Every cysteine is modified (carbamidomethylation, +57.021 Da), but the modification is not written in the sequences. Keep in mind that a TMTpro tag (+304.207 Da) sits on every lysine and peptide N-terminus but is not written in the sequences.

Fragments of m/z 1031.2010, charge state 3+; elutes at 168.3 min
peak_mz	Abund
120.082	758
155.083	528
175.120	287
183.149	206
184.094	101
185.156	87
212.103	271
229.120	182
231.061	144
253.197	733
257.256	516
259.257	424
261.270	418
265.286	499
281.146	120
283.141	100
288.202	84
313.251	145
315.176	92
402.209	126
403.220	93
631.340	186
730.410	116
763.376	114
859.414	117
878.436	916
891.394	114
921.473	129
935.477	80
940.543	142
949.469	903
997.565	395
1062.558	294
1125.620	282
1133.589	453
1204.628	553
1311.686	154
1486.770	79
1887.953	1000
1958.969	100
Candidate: ELGCGGALAAPGGAFFGEGAGPIVLDDLR
How sure: almost certain
Runners-up: none
Modified residues: only the fixed ones; Calculated monoisotopic mass: 3090.5769 Da; Error: +1.4 ppm; Matched intensity: 61%; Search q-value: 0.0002
Annotated peaks: 175.120 is y1 +R | 288.202 is y2 +L | 631.340 is y5 +LDD | 730.410 is y6 +V | 940.543 is y8 +PI | 997.565 is y9 +G | 1125.620 is y11 +GA | 1311.686 is y13 +GE | 1887.953 is y19 | 878.436 is b6 | 949.469 is b7 +A | 1062.558 is b8 +L | 1133.589 is b9 +A | 1204.628 is b10 +A | 1486.770 is b14 | 935.477 is y19-H2O++ | 921.473 is a7 | 212.103 is internal-PGG | 231.061 is internal-DD | 283.141 is internal-APGG | 120.082 is imm F

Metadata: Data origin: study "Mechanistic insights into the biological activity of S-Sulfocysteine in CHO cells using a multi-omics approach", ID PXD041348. The specimen is from Cricetulus griseus. Enzymatic digestion was performed using trypsin. Instrument = timsTOF Pro.